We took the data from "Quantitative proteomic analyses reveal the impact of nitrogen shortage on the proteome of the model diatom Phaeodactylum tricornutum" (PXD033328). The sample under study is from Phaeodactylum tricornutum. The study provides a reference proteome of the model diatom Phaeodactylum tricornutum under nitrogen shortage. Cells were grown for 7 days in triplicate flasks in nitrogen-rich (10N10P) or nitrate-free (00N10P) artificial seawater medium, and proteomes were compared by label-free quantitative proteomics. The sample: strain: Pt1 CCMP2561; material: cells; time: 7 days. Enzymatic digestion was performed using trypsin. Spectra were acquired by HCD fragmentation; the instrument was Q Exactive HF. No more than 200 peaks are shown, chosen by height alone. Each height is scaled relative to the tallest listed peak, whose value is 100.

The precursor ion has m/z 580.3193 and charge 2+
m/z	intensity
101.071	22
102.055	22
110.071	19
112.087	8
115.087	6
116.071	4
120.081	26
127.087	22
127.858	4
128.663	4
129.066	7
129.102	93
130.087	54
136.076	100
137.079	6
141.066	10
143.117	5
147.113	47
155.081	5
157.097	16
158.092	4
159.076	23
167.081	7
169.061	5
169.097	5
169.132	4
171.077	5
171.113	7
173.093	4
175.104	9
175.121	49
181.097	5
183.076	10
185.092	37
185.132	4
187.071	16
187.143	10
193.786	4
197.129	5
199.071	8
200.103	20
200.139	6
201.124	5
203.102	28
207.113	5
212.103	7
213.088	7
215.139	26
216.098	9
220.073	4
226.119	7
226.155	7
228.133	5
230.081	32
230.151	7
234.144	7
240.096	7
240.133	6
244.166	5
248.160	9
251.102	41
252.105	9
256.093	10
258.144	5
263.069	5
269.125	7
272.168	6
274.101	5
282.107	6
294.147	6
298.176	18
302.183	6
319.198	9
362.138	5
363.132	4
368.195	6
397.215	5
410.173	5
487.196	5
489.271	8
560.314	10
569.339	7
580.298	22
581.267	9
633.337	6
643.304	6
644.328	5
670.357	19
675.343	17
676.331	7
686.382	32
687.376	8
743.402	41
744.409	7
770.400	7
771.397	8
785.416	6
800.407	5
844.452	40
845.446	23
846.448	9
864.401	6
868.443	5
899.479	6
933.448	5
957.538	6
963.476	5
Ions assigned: 129.102 = y1-H2O, 130.087 = y1-NH3, 147.113 = y1, 185.092 = b2-H2O, 203.102 = b2, 212.103 = GPG internal, 230.151 = y2-H2O, 248.160 = y2, 269.125 = PGN internal, 298.176 = b3-H2O, 319.198 = y3, 368.195 = PGNV internal, 686.382 = y7, 743.402 = y8, 744.409 = y8 isotope, 844.452 = y9, 957.538 = y10
Possible sequences:
- TTITGPGNVATK (0.99)
Molecular formula: C49H86N14O18; Mass error: -0.3 ppm; Cleavages seen: 7 of 11; Protein: Extradiol ring-cleavage dioxygenase class III enzyme subunit B domain-containing protein (PHATRDRAFT_48032, B7G5R0); Position in protein: 196-207; Observed mass: 1158.624 Da; Order not shown by the fragments: P6-V9